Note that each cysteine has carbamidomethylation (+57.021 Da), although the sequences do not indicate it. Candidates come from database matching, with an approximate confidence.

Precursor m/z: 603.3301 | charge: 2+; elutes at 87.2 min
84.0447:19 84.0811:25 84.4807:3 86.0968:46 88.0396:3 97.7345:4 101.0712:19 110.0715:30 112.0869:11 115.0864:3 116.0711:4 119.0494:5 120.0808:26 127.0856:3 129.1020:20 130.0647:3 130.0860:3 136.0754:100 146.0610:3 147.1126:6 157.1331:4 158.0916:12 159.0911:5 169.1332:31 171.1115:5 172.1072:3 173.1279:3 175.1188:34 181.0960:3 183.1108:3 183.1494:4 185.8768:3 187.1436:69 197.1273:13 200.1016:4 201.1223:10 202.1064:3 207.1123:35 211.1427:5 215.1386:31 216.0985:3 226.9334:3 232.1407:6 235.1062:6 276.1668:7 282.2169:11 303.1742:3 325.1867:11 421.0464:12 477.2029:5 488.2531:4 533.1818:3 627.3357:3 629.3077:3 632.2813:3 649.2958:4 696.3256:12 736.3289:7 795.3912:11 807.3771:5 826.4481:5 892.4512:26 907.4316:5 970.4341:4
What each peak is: 175.1188 y1, 276.1668 y2, 696.3256 y5, 795.3912 y6, 892.4512 y7, 215.1386 b2, 158.0916 y1-17, 197.1273 b2-18, 187.1436 a2, 325.1867 int PVQ, 488.2531 int PVQY, 84.0447 immonium E-18, 86.0968 immonium L/I, 101.0712 immonium Q, 112.0869 immonium R-17, 136.0754 immonium Y
Peptide matches:
- TIVPVQYETR (98%)
Elemental formula: C54H88N14O17; Calculated mass: 1204.6452 Da; Precursor error: +0.4 ppm; Intensity explained: 55%; Taxon: Mus musculus; Neutral mass: 1204.646 Da; Order not shown by the fragments: T1-I2, Q6-E8

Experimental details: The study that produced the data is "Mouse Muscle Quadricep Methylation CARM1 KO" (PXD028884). Source organism: Mus musculus. Conditions of this sample: material: quadriceps muscle; genotype: CARM1 muscle knockout; extract: monomethyl arginine immunoaffinity enrichment. Enzymatic digestion was performed using trypsin. The instrument was Q Exactive HF, and the fragmentation method was HCD.